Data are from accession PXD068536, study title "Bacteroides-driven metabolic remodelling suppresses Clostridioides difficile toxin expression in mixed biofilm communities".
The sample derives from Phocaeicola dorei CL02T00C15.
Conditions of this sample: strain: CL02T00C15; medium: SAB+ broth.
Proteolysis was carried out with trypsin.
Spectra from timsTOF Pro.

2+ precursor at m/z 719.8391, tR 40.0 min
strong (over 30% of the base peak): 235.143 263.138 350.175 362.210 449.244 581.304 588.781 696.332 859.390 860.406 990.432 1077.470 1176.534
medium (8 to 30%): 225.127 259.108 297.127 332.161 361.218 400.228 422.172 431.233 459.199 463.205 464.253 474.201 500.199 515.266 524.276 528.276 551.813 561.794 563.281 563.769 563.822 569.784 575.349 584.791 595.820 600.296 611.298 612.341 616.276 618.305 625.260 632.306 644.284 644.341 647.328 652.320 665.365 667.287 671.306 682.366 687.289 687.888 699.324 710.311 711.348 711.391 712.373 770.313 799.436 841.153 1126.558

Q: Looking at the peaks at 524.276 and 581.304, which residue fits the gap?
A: It works out to 57.028, which fits glycine (G) (residue mass 57.021).

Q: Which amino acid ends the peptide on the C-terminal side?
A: Arginine, written R.

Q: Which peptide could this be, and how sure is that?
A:
1) VYVSMYDGYVSR, very high, 99%

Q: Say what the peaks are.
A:
| m/z | ion |
|---|---|
| 361.218 | y3 |
| 524.276 | y4 |
| 581.304 | y5 |
| 696.332 | y6 |
| 859.390 | y7 |
| 990.432 | y8 |
| 1077.470 | y9 |
| 1176.534 | y10 |
| 588.781 | y10^2 |
| 263.138 | b2 |
| 362.210 | b3 |
| 449.244 | b4 |
| 431.233 | b4-18 |
| 235.143 | a2 |

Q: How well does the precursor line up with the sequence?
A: The m/z should be 719.8372 in theory, so the error is +2.6 ppm.

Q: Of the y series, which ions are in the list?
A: y3, y4, y5, y6, y7, y8, y9 and y10.

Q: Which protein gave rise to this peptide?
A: YncE family protein (KSU80_04200, A0AB35C4J6), residues 155 to 166 (not unique: other genes encoding it, 5).

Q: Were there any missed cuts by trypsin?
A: Count: 0.